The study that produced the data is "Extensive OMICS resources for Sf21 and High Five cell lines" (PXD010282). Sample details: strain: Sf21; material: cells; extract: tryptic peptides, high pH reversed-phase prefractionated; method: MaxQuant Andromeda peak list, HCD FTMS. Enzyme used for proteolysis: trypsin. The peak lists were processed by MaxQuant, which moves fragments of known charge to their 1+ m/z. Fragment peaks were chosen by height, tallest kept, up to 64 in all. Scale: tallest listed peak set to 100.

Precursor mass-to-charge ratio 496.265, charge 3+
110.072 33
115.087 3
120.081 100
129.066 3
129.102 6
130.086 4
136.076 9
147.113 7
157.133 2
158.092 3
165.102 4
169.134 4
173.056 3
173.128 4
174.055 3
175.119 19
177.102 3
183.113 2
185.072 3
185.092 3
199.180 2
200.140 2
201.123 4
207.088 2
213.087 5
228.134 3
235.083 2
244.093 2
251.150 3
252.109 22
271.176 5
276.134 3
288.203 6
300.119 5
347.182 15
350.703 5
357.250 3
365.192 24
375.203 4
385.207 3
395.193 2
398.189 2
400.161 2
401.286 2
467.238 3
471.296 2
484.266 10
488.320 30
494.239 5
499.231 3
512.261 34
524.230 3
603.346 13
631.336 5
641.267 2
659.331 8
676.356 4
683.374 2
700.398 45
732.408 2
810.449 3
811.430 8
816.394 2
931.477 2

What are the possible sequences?
HNLFFQPDSILR
Probability: 0.99
Next best: -

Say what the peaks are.
| m/z | ion |
|---|---|
| 175.119 | y1+ |
| 288.203 | y2+ |
| 401.286 | y3+ |
| 488.320 | y4+ |
| 603.346 | y5+ |
| 700.398 | y6+ |
| 350.703 | y6++ |
| 252.109 | b2+ |
| 365.192 | b3+ |
| 512.261 | b4+ |
| 659.331 | b5+ |
| 158.092 | y1-NH3+ |
| 271.176 | y2-NH3+ |
| 471.296 | y4-NH3+ |
| 683.374 | y6-NH3+ |
| 810.449 | y7-H2O+ |
| 811.430 | y7-NH3+ |
| 235.083 | b2-NH3+ |
| 347.182 | b3-H2O+ |
| 484.266 | a4+ |
| 631.336 | a5+ |
| 173.128 | internal-SI-CO |
| 183.113 | internal-SI-H2O |
| 185.092 | internal-PD-CO |
| 200.140 | internal-NL-CO |
| 201.123 | internal-SI |
| 213.087 | internal-PD |
| 228.134 | internal-NL |
| 276.134 | internal-FQ |
| 300.119 | internal-PDS |
| 375.203 | internal-NLF |
| 110.072 | imm(H) |
| 120.081 | imm(F) |

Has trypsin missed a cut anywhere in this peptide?
No site was missed.

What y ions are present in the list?
y1, y2, y3, y4, y5 and y6.